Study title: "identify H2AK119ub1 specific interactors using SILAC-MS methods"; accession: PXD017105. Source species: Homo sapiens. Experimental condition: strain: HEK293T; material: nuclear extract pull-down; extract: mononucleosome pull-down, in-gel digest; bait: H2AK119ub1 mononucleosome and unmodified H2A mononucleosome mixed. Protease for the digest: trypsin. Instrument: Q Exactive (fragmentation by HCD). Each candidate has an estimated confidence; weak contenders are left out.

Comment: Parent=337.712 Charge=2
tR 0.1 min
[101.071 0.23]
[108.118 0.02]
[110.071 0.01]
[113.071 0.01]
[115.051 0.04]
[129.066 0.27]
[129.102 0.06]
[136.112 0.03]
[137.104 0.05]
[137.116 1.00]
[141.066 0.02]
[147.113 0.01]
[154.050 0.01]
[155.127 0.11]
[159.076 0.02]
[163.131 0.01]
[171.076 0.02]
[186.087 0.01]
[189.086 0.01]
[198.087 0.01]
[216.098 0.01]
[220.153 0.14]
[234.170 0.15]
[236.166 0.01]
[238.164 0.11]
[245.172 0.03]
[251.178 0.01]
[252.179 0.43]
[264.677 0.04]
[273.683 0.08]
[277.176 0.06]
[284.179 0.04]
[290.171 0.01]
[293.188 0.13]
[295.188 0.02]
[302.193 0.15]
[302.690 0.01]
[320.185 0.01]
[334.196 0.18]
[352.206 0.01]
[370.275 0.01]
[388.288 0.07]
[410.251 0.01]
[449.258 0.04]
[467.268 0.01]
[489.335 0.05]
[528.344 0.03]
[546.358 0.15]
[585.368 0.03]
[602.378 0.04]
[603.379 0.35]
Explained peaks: y1 at 155.127, y2 at 252.179, y3 at 388.288, y4 at 489.335, y4++ at 245.172, y5 at 546.358, y5++ at 273.683, y6 at 603.379, y6++ at 302.193, b2 at 129.066, b3 at 186.087, y1-H2O at 137.116, y2-H2O at 234.170, y4-H2O++ at 236.166, y5-H2O at 528.344, y5-H2O++ at 264.677, y6-H2O at 585.368, y6-H2O++ at 293.188, a2 at 101.071, internal GG at 115.051, internal GT-H2O at 141.066, internal GT at 159.076, internal GGT-H2O at 198.087, internal GGT at 216.098, internal TK[+8.0142]-H2O at 220.153, internal TK[+8.0142] at 238.164, internal GTK[+8.0142]-H2O at 277.176, internal GTK[+8.0142] at 295.188, internal GGTK[+8.0142] at 352.206
Top candidate: AGGTK[+8.0142]PK[+8.0142] - 0.99
Molecular formula: C16[13C]12H51N5[15N]4O9
Calculated mass: 673.4094 Da
Protein's organism: Homo sapiens
Order not fixed by the main ion series: none